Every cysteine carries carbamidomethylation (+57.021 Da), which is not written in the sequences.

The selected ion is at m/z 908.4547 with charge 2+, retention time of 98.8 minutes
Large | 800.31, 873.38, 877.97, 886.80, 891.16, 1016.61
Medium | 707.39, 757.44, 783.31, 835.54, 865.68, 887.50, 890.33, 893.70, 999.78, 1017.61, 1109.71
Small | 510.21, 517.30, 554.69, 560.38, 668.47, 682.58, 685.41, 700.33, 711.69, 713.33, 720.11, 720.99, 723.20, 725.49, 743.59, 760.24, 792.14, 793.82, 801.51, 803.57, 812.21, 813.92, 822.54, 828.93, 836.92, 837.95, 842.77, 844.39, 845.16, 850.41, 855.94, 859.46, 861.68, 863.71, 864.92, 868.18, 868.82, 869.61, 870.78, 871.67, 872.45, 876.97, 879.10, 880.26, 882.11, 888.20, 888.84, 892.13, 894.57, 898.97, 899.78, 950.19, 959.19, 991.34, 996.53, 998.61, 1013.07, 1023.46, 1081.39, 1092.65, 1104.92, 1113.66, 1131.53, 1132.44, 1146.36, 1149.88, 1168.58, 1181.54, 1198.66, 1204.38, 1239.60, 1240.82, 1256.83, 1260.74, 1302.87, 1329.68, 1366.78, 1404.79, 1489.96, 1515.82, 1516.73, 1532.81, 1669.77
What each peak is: no assignments
Suggested sequence: unassigned
Measured neutral mass: 1814.895 Da

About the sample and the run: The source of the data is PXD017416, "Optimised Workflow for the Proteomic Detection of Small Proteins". The sample analysed here came from Bacillus subtilis subsp. subtilis str. 168. Experimental condition: strain: 168 trp+; material: cells; extract: Lys-C digest; method: LTQ Orbitrap Elite, CID. Precursors were fragmented using CID. The fragment scans are low resolution (about ±0.5 m/z).